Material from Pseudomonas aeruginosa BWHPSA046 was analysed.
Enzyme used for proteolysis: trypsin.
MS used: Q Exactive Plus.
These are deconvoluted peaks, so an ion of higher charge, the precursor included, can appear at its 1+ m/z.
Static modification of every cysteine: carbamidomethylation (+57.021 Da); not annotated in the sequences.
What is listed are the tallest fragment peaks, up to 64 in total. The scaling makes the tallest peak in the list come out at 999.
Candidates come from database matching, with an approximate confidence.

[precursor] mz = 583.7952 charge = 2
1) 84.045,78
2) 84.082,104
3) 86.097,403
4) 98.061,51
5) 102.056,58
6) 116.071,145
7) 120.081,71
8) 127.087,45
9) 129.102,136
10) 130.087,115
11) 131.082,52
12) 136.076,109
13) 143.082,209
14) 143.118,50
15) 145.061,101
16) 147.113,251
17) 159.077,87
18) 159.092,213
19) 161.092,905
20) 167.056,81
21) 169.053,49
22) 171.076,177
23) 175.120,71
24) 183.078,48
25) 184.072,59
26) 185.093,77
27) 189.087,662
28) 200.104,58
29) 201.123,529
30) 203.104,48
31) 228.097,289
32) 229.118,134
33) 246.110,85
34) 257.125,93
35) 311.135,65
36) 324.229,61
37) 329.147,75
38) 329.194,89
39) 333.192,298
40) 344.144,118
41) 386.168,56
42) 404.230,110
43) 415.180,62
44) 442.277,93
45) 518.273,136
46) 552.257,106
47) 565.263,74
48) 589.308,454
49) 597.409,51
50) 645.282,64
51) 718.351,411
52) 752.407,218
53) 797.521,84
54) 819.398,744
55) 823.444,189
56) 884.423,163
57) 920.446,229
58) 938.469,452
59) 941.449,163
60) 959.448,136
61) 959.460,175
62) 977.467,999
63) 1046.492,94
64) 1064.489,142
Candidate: DLDAYFLGPR (very strong)
Mods: none
Molecular formula: C54H79N13O16
Calculated monoisotopic mass: 1165.5768 Da
Mass error: -0.8 ppm
Explained intensity: 22%
Protein: Flavohemoprotein (hmp, Q9I0H4)
Protein positions: 351-360
Species: Pseudomonas aeruginosa
Assignments:
mz,ion
175.120,y1 +R
329.194,y3 +GP
442.277,y4 +L
752.407,y6 +YF
823.444,y7 +A
938.469,y8 +D
229.118,b2 +DL
344.144,b3 +D
415.180,b4 +A
201.123,a2
86.097,immonium L/I
120.081,immonium F
136.076,immonium Y